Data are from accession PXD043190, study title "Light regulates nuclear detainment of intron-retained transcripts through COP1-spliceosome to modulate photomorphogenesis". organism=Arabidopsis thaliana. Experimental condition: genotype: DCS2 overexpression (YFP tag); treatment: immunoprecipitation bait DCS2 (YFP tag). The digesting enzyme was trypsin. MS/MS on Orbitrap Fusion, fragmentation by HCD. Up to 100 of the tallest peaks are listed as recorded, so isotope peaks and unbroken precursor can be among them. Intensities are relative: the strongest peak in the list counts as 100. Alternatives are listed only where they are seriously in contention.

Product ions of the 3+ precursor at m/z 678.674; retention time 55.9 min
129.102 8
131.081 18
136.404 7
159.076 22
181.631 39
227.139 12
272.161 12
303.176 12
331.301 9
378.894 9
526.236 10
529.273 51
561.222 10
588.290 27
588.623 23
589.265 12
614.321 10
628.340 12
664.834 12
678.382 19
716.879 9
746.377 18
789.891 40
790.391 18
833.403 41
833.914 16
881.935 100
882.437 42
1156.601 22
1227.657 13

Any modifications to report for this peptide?
The answer is no.

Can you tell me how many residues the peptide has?
19 residues.

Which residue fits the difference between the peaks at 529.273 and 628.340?
Gap of 99.067 observed, consistent with residue mass 99.068 for valine (V).

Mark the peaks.
mz,ion
303.18,y_2 +QR
529.27,y_4 +PE
628.34,y_5 +V
1156.60,y_10
614.32,y_11(2+) +A
664.83,y_12(2+) +T
746.38,y_13(2+) +Y
789.89,y_14(2+) +S
833.40,y_15(2+) +S
881.94,y_16(2+) +P
588.29,y_16(3+)
159.08,b_2 +SA
272.16,b_3 +L
131.08,a_2
588.62,y_16(3+) iso1
790.39,y_14(2+) iso1
882.44,y_16(2+) iso1

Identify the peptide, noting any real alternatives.
SALPSSYTAGEVDKVPEQR (firm)